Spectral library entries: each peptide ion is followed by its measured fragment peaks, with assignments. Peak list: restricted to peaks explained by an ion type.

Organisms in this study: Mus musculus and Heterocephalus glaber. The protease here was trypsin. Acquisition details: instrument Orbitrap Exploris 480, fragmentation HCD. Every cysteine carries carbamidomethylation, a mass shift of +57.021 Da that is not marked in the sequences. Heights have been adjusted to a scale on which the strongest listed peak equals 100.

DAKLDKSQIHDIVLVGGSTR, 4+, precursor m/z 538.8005
110.071  3 Imm-H; 129.102  16 internal-VG-CO; 157.098  3 internal-VG; 175.119  6 y1; 185.165  5 internal-IV-CO;
213.160  3 internal-IV; 253.094  3 internal-HD; 259.140  2 y2-NH3; 288.658  3 y6++; 363.198  3 y3;
417.882  15 b11+++; 420.220  13 y4; 428.252  6 b4; 455.578  4 b12+++; 460.217  3 y5-NH3;
477.242  100 y5; 479.263  5 internal-IHDI; 543.279  4 b5; 568.809  9 b10++; 576.310  40 y6;
617.806  3 b11-NH3++; 626.321  64 b11++; 673.857  3 b12-H2O++; 682.864  35 b12++; 689.392  15 y7;
723.390  3 b13-H2O++; 732.398  28 b13++; 788.940  6 b14++
Match confidence: high, 99%